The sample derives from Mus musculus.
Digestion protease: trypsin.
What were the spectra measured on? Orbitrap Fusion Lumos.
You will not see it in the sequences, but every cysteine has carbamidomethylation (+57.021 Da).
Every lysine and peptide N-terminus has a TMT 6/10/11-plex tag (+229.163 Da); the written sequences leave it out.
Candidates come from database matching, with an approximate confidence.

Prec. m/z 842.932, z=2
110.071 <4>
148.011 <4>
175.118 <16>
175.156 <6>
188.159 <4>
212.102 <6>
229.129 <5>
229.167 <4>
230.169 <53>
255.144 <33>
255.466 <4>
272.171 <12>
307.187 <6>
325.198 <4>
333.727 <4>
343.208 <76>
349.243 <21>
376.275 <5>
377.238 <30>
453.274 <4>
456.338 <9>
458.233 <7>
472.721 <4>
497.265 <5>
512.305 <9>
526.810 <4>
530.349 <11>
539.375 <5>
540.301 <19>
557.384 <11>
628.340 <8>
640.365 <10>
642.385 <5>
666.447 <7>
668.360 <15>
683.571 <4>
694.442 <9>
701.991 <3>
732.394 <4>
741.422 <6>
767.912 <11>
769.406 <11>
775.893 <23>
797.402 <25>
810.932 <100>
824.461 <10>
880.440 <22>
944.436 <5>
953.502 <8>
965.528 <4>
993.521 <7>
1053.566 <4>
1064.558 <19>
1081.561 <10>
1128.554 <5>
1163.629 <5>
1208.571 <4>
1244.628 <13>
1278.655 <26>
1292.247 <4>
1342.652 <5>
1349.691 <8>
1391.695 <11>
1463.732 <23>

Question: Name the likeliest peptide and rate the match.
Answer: FYQEM[Oxidation]LAVDAPR
ID confidence: confident
Runners-up: none

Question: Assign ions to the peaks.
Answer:
| m/z | ion |
|---|---|
| 175.118 | y1 +R |
| 272.171 | y2 +P |
| 343.208 | y3 +A |
| 458.233 | y4 +D |
| 628.340 | y6 +AV |
| 741.422 | y7 +L |
| 377.238 | b1 +F |
| 540.301 | b2 +Y |
| 668.360 | b3 +Q |
| 797.402 | b4 +E |
| 944.436 | b5 +M[Oxidation] |
| 1128.554 | b7 +LA |
| 1342.652 | b9 +VD |
| 255.144 | y2-NH3 |
| 325.198 | y3-H2O |
| 824.461 | y8-CH4SO |
| 953.502 | y9-CH4SO |
| 1081.561 | y10-CH4SO |
| 1244.628 | y11-CH4SO |
| 880.440 | b5-CH4SO |
| 993.521 | b6-CH4SO |
| 1064.558 | b7-CH4SO |
| 1163.629 | b8-CH4SO |
| 1278.655 | b9-CH4SO |
| 1349.691 | b10-CH4SO |
| 349.243 | a1 |
| 512.305 | a2 |
| 640.365 | a3 |
| 769.406 | a4 |
| 810.932 | precursor-CH4SO^2 |
| 230.169 | whole tag |